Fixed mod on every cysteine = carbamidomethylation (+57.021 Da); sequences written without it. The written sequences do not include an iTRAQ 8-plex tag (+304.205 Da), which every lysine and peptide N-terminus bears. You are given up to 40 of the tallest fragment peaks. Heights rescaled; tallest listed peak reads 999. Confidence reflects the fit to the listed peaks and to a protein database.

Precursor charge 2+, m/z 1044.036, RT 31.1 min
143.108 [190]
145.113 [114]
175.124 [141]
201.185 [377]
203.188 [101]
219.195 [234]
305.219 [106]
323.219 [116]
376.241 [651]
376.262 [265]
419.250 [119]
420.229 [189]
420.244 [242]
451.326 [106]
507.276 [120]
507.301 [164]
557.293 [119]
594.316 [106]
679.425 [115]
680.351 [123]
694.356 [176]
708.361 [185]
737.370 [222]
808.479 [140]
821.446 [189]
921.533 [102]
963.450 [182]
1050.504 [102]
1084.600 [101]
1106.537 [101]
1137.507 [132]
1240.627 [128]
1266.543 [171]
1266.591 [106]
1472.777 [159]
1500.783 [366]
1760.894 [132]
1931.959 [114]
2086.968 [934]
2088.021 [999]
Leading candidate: AMSNIESSPEGFNMLR
Estimated confidence: probable, 90%
Runners-up: none found
PTMs: only the fixed ones; Share of listed intensity explained: 15%; Bonds covered: 7 of 15; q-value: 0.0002; Taxon: Arachis hypogaea
Assigned peaks: {"y6": 737.370, "b5": 821.446, "b4": 708.361, "y5": 680.351, "y3": 419.250, "b3": 594.316, "y11": 1266.591, "y9": 1050.504, "b8-H2O": 1106.537}

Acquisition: The sample was prepared from Arachis hypogaea. Experimental condition: run type: fraction series; material: shell; extract: high-pH reversed-phase peptide fraction; itraq channels: mixed treatment conditions. Enzymatic digestion was performed using trypsin. For these measurements the instrument was TripleTOF 5600.